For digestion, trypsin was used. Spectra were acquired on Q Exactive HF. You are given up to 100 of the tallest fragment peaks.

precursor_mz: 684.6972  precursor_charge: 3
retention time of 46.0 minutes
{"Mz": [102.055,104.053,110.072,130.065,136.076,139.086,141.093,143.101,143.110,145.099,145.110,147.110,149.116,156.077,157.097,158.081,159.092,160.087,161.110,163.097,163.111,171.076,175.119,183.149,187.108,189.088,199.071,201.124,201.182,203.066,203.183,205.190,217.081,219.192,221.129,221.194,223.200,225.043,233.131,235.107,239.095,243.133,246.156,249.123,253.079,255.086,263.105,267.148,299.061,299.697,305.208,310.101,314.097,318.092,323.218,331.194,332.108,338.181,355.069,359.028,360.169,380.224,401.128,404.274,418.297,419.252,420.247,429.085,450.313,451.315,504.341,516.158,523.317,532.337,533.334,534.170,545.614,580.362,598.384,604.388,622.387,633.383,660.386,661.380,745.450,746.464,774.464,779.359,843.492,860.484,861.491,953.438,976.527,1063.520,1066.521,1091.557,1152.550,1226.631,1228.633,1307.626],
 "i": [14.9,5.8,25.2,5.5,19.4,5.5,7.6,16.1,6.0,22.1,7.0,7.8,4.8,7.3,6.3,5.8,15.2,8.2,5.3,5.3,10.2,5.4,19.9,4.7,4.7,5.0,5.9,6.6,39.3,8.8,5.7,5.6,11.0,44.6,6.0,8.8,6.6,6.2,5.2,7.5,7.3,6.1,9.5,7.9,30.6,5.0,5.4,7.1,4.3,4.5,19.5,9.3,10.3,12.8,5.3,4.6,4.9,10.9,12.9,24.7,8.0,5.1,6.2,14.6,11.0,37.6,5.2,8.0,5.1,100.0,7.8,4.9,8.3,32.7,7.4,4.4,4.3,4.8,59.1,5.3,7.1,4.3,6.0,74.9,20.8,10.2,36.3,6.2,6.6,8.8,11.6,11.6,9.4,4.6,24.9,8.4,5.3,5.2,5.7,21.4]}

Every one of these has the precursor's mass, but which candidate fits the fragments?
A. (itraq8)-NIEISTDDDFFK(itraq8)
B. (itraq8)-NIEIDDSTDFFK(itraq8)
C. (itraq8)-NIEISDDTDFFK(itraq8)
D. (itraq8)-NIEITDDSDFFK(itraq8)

C, i.e. (itraq8)-NIEISDDTDFFK(itraq8). How many b and y ions does each candidate match? 11 for A, 11 for B, 13 for C and 10 for D.

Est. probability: 0.99
Assigned peaks: 451.32 [y(1)], 598.38 [y(2)], 299.70 [y(2)^2], 745.45 [y(3)], 860.48 [y(4)], 419.25 [b(1)], 532.34 [b(2)], 661.38 [b(3)], 774.46 [b(4)], 861.49 [b(5)], 976.53 [b(6)], 1091.56 [b(7)], 1307.63 [b(9)], 843.49 [b(5)-H2O], 504.34 [a(2)], 633.38 [a(3)], 746.46 [a(4)], 314.10 [internal DDT-H2O], 318.09 [internal SDD], 332.11 [internal DDT], 102.06 [immonium E]